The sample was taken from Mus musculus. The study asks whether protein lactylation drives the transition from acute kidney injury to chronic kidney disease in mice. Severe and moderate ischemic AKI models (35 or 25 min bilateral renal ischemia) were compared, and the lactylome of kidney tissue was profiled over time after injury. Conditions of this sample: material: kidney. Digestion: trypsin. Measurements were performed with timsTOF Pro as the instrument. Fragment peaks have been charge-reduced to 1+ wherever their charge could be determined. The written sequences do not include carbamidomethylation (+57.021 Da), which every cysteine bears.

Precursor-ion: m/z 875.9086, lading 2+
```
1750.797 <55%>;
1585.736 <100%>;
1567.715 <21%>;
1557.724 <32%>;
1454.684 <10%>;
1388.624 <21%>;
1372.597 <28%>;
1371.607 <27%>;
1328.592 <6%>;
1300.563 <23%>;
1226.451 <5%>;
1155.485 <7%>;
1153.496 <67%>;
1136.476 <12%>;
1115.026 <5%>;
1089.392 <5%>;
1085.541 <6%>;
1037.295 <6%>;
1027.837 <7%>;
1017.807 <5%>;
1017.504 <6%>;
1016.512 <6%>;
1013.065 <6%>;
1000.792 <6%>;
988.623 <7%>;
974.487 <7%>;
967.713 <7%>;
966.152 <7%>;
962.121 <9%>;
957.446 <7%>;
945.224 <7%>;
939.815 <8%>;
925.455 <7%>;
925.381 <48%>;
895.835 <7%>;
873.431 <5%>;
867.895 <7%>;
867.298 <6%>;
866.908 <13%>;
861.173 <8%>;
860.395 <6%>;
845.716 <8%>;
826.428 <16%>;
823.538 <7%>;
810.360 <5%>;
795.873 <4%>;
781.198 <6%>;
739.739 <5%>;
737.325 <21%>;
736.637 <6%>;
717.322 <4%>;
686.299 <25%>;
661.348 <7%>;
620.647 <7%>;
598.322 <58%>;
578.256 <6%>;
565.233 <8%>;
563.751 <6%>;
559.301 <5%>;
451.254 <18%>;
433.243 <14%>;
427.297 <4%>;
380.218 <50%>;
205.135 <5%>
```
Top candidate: HPESNTAGMDIFAK[+86.0368]F 0.90
Mods: hydroxyisobutyrylation on K14
Monoisotopic mass: 1749.8032 Da
Precursor mass error: -0.3 ppm
Explained intensity: 57%
Cleavages seen: 8 of 14
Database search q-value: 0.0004
Source protein: Chloride intracellular channel protein 4 (Clic4, Q9QYB1)
Cleavage: one end was not made by the enzyme
Order not fixed by the main ion series: H1-N5, G8-M9, D10-I11
Fragment annotation:
380.218 → y2
451.254 → y3
598.322 → y4
826.428 → y6
1085.541 → y9
565.233 → b5
737.325 → b7
925.381 → b9
1153.496 → b11
1300.563 → b12
1371.607 → b13
686.299 → b13++
1585.736 → b14
433.243 → y3-H2O
1136.476 → b11-NH3
1567.715 → b14-H2O
866.908 → p-H2O++